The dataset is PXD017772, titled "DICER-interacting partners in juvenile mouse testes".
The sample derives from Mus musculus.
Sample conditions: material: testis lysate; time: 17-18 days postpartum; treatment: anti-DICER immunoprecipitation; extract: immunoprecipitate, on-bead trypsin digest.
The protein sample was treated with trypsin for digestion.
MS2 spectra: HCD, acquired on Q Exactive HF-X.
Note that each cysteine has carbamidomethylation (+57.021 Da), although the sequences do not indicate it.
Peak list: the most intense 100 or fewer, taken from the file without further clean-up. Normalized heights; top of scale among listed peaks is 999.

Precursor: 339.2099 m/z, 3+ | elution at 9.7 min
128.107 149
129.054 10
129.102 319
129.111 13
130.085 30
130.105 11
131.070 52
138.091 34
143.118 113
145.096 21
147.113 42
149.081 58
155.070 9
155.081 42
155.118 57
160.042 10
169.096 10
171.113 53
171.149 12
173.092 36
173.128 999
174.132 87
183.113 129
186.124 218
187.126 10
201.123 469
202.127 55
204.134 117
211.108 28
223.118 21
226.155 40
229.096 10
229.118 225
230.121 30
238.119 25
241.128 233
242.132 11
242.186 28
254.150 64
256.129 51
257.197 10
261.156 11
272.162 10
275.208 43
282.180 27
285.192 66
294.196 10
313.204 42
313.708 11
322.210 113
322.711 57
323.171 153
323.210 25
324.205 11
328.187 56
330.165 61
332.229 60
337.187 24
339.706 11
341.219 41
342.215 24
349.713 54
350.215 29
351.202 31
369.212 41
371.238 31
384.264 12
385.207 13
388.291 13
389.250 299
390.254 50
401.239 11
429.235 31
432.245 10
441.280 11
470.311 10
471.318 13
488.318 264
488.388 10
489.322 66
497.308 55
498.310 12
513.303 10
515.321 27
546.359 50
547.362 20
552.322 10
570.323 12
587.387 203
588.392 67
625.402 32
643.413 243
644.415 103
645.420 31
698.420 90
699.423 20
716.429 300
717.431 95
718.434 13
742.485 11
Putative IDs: {"VTVEVVGKGK": "99%"}
Modified residues: none
Monoisotopic mass: 1014.6073 Da
Mass error: +0.5 ppm
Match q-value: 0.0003
Protein: Endoribonuclease Dicer (Dicer1, Q8R418)
Protein's organism: Mus musculus
Observed mass: 1014.608 Da
Order not fixed by the main ion series: V1-T2
Assignments:
y1-H2O	129.102
y1-NH3	130.085
y1-H2O+i	130.105
y1	147.113
a2	173.128
a2+i	174.132
b2-H2O	183.113
y2-H2O	186.124
y2-H2O+i	187.126
b2	201.123
b2+i	202.127
y2	204.134
internal-VE-H2O	211.108
internal-VE	229.118
internal-VE+i	230.121
b3-H2O	282.180
internal-VGK	285.192
y6^2	294.196
internal-VEV	328.187
internal-TVE	330.165
y3	332.229
internal-VGKG	342.215
y7-H2O^2	349.713
y7-H2O^2+i	350.215
y4-H2O	371.238
internal-EVVG	385.207
y4	389.250
y4+i	390.254
a4	401.239
b4	429.235
y5	488.318
y5+i	489.322
y6	587.387
y6+i	588.392
y7-H2O	698.420
y7-H2O+i	699.423
y7	716.429
y7+i	717.431
y7+2i	718.434
Likely interfering peptide: VATVPGTLKK, charge 3, m/z 338.55; its peaks: b2 171.113, b3 272.162, y2 275.208, y3 388.291, y5 546.359, y6 643.413, y7 742.485